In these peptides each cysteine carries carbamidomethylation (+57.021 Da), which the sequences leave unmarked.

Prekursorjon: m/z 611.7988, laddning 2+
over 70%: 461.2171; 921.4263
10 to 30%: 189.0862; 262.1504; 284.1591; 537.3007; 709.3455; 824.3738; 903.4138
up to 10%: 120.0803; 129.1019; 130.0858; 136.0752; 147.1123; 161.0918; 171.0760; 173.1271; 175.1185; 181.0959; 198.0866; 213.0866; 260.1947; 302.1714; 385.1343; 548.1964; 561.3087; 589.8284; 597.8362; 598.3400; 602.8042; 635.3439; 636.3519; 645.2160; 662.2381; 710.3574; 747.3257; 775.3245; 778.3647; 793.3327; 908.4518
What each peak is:
m/z 147.1123: y1
m/z 260.1947: y2
m/z 537.3007: y4
m/z 709.3455: y6
m/z 824.3738: y7
m/z 921.4263: y8
m/z 461.2171: y8²⁺
m/z 189.0862: b2
m/z 302.1714: b3
m/z 129.1019: y1-H2O
m/z 130.0858: y1-NH3
m/z 903.4138: y8-H2O
m/z 171.0760: b2-H2O
m/z 284.1591: b3-H2O
m/z 161.0918: a2
m/z 213.0866: int. PN[+0.9840]
m/z 385.1343: int. PN[+0.9840]GD
m/z 548.1964: int. PN[+0.9840]GDY
m/z 662.2381: int. PN[+0.9840]GDYN
m/z 136.0752: Imm-Y
Rank 1: TSIPN[+0.9840]GDYNLK
Probability correct: 99%
Close rivals: n/a
Mods: deamidation on N5
Explained intensity: 80%
Bond coverage: 7 of 10
Source protein: Prion-like (glutamine/asparagine-rich) domain bearing protein pqn-59 (pqn-59, O61708)
Organism: Caenorhabditis elegans
Residues the ladder does not order: T1-S2, G6-D7, Y8-N9

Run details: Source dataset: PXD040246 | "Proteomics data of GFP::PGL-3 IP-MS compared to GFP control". Sample species: Caenorhabditis elegans. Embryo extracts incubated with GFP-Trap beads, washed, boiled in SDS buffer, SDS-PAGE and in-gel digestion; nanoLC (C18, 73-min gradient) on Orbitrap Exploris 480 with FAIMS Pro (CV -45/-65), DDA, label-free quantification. Digestion of the proteins employed trypsin. MS instrument: Orbitrap Exploris 480 | fragmentation: HCD.